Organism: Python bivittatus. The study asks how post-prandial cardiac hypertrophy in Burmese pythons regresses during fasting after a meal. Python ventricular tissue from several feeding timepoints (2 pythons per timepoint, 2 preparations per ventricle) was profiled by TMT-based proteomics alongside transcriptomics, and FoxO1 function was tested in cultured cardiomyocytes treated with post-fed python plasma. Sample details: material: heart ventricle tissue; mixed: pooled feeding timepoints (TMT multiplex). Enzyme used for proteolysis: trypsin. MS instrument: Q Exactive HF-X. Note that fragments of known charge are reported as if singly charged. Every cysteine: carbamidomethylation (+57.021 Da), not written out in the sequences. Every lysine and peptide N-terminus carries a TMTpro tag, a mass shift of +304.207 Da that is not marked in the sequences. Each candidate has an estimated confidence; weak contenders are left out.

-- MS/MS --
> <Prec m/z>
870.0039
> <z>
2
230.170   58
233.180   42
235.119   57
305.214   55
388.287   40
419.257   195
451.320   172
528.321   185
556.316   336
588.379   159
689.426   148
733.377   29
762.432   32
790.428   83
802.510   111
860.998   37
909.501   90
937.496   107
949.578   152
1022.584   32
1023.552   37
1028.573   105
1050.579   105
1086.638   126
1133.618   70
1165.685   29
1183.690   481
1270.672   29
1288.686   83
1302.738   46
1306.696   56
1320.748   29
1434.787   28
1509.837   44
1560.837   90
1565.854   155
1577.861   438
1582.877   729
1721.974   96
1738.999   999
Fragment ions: 235.119 int. HP; 305.214 intact tag; 419.257 b1+; 451.320 y1+; 528.321 a2+; 556.316 b2+; 588.379 y2+; 689.426 y3+; 733.377 int. PHFLTH; 762.432 a4+; 790.428 b4+; 802.510 y4+; 860.998 parent-H2O++; 909.501 a5+; 937.496 b5+; 949.578 y5+; 1022.584 a6+; 1050.579 b6+; 1086.638 y6+; 1133.618 b7-H2O+; 1165.685 y7-H2O+; 1183.690 y7+; 1270.672 b8-H2O+; 1288.686 b8+; 1302.738 y8-H2O+; 1320.748 y8+; 1738.999 parent+
Possible peptides: {"NHPHFLTHK": "99%"}
Calculated mass: 1737.9924 Da; Intensity explained: 67%; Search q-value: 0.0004; Source protein: Unconventional myosin-Ic (MYO1C, A0A9F2R652); Protein positions: 485-493; Taxon: Python bivittatus